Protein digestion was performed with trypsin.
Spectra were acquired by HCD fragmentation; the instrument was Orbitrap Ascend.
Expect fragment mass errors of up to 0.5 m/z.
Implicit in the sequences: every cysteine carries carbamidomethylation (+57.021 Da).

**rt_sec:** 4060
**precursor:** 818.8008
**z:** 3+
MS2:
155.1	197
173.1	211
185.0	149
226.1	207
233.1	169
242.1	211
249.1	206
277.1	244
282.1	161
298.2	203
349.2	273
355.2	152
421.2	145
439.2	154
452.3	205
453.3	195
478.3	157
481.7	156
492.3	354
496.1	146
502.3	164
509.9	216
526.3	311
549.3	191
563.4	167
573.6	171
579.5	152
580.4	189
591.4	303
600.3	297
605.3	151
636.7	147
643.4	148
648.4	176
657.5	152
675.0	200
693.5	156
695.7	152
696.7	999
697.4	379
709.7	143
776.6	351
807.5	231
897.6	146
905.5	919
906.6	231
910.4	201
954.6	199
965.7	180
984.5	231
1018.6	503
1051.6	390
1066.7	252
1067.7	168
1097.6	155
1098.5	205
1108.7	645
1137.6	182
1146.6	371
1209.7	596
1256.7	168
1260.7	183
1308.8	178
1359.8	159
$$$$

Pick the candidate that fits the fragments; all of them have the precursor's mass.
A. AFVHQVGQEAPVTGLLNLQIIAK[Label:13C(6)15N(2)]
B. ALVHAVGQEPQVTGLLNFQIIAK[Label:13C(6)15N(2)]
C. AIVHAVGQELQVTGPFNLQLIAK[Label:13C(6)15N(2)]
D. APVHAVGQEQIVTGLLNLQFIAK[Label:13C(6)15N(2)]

It is C, AIVHAVGQELQVTGPFNLQLIAK[Label:13C(6)15N(2)]. b and y ion matches: 7 for A, 15 for B, 25 for C and 6 for D.

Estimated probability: 99%
Annotated peaks:
155.1  y1
185.0  b2
226.1  y2
421.2  b4
452.3  y4
492.3  b5
509.9  b10²⁺
526.3  y9²⁺
563.4  y5-NH3 or a6
580.4  y5
591.4  b6
605.3  y11²⁺
648.4  b7
693.5  y6 or b14-H2O²⁺
776.6  b8
807.5  y7
905.5  b9
906.6  b9 isotope
954.6  y8
1018.6  b10
1051.6  y9
1108.7  y10
1146.6  b11
1209.7  y11
1308.8  y12